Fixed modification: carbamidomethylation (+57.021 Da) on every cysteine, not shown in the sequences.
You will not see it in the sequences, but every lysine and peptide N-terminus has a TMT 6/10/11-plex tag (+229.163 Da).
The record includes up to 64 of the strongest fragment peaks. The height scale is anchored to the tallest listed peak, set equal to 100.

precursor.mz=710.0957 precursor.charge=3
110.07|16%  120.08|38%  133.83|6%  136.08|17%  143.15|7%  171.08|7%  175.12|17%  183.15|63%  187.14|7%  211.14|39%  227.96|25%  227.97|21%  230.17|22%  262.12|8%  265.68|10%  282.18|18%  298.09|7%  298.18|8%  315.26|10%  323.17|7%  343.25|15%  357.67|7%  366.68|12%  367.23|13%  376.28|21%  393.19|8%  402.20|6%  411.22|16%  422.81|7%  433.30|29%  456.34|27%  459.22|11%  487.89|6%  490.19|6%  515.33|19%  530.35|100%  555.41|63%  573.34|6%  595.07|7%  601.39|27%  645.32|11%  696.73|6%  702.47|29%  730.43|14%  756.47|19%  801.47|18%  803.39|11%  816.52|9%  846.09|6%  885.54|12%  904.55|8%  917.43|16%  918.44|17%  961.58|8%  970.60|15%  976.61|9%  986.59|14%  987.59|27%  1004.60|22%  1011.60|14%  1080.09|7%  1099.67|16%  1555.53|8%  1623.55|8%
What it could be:
- LLVFNSTLPIAEAPGK: near certain
Modified residues: only the fixed ones
Formula: C94[13C]8H168N20[15N]2O26
Precursor error: -2.7 ppm
Protein's organism: Drosophila melanogaster
Residues the ladder does not order: S6-T7, P9-I10
Assigned peaks: {"imm. F": 120.08, "internal-LP-CO": 183.15, "internal-LP": 211.14, "cleaved tag": 230.17, "internal-FN": 262.12, "y3^2+": 265.68, "internal-PIA": 282.18, "a1": 315.26, "b1": 343.25, "y1": 376.28, "internal-PIAE": 411.22, "y2": 433.30, "b2": 456.34, "y3": 530.35, "b3": 555.41, "y4": 601.39, "b4": 702.47, "y5": 730.43, "y6": 801.47, "b5": 816.52, "b6-H2O": 885.54, "a7": 976.61, "b7-H2O": 986.59, "b7": 1004.60, "y8": 1011.60, "b8-H2O": 1099.67}

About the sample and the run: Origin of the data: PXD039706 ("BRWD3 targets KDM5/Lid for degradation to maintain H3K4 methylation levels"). Sample source (organism): Drosophila melanogaster. Sample details: material: embryos; time: 18-24 h after egg laying; extract: anti-HA immunoprecipitation; mixed conditions: BRWD3-HA IP and Oregon-R control IP, 3 replicates each. Peptides were generated by digestion with trypsin. The mass spectrometer used was Orbitrap Fusion, with HCD as the fragmentation method.